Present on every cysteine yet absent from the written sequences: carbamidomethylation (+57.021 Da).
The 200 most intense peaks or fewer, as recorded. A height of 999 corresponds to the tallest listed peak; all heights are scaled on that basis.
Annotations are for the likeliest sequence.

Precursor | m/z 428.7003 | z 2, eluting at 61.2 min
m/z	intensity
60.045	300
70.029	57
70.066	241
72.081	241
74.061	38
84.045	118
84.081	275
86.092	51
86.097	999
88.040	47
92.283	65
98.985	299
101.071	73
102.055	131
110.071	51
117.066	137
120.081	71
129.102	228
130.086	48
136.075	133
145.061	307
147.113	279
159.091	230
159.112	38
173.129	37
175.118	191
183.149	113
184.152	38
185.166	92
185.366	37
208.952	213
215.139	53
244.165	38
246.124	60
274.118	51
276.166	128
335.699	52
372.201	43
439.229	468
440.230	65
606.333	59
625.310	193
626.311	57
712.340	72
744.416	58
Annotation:
| m/z | ion |
|---|---|
| 175.118 | y1 +R |
| 276.166 | y2 +T |
| 439.229 | y3 +Y |
| 625.310 | y4 +W |
| 712.340 | y5 +S |
| 145.061 | b2 +SG |
| 60.045 | a1 |
| 117.066 | a2 |
| 74.061 | T immonium |
| 136.075 | Y immonium |
| 159.091 | W immonium |
| 440.230 | y3 13C |
| 626.311 | y4 13C |
Assignment: SGSWYTR 99%
Modified residues: none
Calculated monoisotopic mass: 855.3875 Da
Error: -1.7 ppm
Bond coverage: 5 of 6
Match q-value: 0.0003

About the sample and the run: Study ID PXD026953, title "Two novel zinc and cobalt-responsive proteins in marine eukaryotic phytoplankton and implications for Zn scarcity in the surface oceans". The study asks how marine diatoms respond at the proteome level to scarce zinc and cobalt, and identifies two Zn/Co responsive proteins (ZCRP-A and ZCRP-B). In this dataset, Thalassiosira pseudonana cultures grown with added zinc (no cobalt) or with a range of added cobalt (no zinc) were analysed by label-free global proteomics. The sample: organism: Thalassiosira pseudonana; strain: CCMP1335; material: whole cells; treatment: zinc added (no cobalt); time: log phase; medium: EDTA-buffered trace metal seawater medium. The digesting enzyme was trypsin. Tandem mass spectra were obtained on Q Exactive.